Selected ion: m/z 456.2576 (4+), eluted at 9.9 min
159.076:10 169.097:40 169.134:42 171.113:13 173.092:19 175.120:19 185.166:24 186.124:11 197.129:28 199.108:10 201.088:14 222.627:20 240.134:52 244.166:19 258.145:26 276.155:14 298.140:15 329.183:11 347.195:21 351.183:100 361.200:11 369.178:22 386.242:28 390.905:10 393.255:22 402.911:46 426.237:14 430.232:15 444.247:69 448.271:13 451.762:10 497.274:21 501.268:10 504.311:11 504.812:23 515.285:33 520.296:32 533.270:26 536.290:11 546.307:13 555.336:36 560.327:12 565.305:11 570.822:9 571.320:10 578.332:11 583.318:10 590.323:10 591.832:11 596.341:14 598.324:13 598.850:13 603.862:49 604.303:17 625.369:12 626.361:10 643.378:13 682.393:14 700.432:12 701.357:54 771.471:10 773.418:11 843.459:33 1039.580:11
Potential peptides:
1) K(cam)PAAEKTPVAEKAPAEK | 55%
2) (cam)-KPAAEKTPVAEKAPAEK | 25%
3) KPAAEK(cam)TPVAEKAPAEK | 5%
Neutral mass: 1821.001 Da
Fragment matches (first sequence):
159.076 10 unknown
169.097 40 b3-NH3(2+)
169.134 42 unknown
171.113 13 unknown
173.092 19 unknown
175.120 19 unknown
185.166 24 unknown
186.124 11 unknown
197.129 28 unknown
199.108 10 unknown
201.088 14 unknown
222.627 20 y4(2+)
240.134 52 int. PAA
244.166 19 unknown
258.145 26 y5(2+)
276.155 14 y2
298.140 15 int. PAE
329.183 11 y3-H2O
347.195 21 y3
351.183 100 unknown
361.200 11 unknown
369.178 22 int. PAAE
386.242 28 unknown
390.905 10 unknown
393.255 22 unknown
402.911 46 unknown
426.237 14 y4-H2O
430.232 15 int. AEKT
444.247 69 y4
448.271 13 unknown
451.762 10 p-H2O(4+)
497.274 21 y5-H2O
501.268 10 unknown
504.311 11 unknown
504.812 23 unknown
515.285 33 y5
520.296 32 y10(2+)
533.270 26 unknown
536.290 11 b5-H2O
546.307 13 y16(3+)
555.336 36 unknown
560.327 12 unknown
565.305 11 unknown
570.822 9 y11(2+)
571.320 10 y11(2+) M+1
578.332 11 unknown
583.318 10 unknown
590.323 10 b11(2+)
591.832 11 unknown
596.341 14 int. PVAEKA
598.324 13 int. PAAEKT
598.850 13 unknown
603.862 49 unknown
604.303 17 unknown
625.369 12 y6-H2O
626.361 10 y6-NH3
643.378 13 y6
682.393 14 b6
700.432 12 unknown
701.357 54 unknown
771.471 10 unknown
773.418 11 unknown
843.459 33 y8
1039.580 11 y10

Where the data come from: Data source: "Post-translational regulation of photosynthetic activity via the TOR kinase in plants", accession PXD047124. Species: Nicotiana benthamiana. Protease for the digest: trypsin. The spectra come from Q Exactive, and fragmentation was by HCD.